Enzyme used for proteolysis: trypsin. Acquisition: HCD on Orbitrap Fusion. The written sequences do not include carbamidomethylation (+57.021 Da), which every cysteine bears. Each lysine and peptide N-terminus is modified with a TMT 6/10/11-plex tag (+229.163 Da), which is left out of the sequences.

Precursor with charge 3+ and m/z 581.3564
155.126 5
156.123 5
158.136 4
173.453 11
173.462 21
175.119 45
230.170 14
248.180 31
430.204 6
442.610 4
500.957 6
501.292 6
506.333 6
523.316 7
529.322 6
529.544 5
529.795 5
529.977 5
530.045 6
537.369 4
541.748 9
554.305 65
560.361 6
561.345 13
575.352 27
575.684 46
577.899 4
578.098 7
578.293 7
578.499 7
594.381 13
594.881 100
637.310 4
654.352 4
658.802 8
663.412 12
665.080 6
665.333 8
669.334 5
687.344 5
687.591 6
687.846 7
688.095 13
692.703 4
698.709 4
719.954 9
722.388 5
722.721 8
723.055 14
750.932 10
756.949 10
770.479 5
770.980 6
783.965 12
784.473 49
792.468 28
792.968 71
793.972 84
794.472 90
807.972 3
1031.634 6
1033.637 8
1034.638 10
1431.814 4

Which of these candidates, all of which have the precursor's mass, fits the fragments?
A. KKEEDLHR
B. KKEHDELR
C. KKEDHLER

Result: C, KKEDHLER. Matched b and y fragment ions: 4 for A, 5 for B and 8 for C.

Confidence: 0.95
Assigned peaks: b4(2+) = 594.88, y4 = 554.31, b7(2+) = 784.47, precursor-NH3(3+) = 575.68, y1 = 175.12, precursor-H2O(3+) = 575.35, whole tag = 230.17, b5(2+) = 663.41, b6(2+) = 719.95, y5 = 669.33, b3(2+) = 537.37